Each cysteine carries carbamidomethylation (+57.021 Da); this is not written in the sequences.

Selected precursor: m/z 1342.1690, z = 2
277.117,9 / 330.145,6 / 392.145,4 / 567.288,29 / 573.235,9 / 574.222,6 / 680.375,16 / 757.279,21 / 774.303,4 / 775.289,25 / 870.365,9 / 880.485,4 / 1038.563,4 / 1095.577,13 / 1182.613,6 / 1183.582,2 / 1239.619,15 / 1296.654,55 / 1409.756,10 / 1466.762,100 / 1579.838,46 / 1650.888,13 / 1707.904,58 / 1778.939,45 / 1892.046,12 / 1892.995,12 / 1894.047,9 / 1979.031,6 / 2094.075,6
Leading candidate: QAFEDNSLAGAIGLGGSGGTSLISSAFR
ID confidence: high, 99%
Modifications: none
Formula: C115H183N33O41
Calculated monoisotopic mass: 2682.3249 Da
Precursor mass error: -0.5 ppm
Bond coverage: 16 of 27
Neutral mass: 2682.323 Da
Order taken from the database: Q1-N6, G19-T20, S21-L22, S24-R28
Matched peaks:
* 277.117 = FE internal
* 330.145 = b3-NH3
* 392.145 = FED internal
* 567.288 = y5
* 573.235 = b5-H2O
* 574.222 = b5-NH3
* 680.375 = y6
* 774.303 = b7-H2O
* 775.289 = b7-NH3
* 880.485 = y8
* 1038.563 = y10
* 1095.577 = y11
* 1182.613 = y12
* 1239.619 = y13
* 1296.654 = y14
* 1409.756 = y15
* 1466.762 = y16
* 1579.838 = y17
* 1650.888 = y18
* 1707.904 = y19
* 1778.939 = y20
* 1892.046 = y21
* 1979.031 = y22

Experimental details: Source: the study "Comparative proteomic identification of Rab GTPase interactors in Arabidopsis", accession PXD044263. Sample source (organism): Arabidopsis thaliana. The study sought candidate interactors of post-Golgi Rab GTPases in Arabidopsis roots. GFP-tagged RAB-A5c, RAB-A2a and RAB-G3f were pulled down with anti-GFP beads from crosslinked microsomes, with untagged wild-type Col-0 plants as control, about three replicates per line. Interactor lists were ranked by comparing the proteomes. The sample: strain: Col-0; material: roots; treatment: naphthyl acetic acid; dose: 5 µM; time: 3 days after treatment (17 days growth); medium: 0.3x Murashige and Skoog, 1% sucrose, liquid; extract: anti-GFP co-immunoprecipitation of crosslinked microsomes. Digested with trypsin. Tandem mass spectra were obtained on Q Exactive.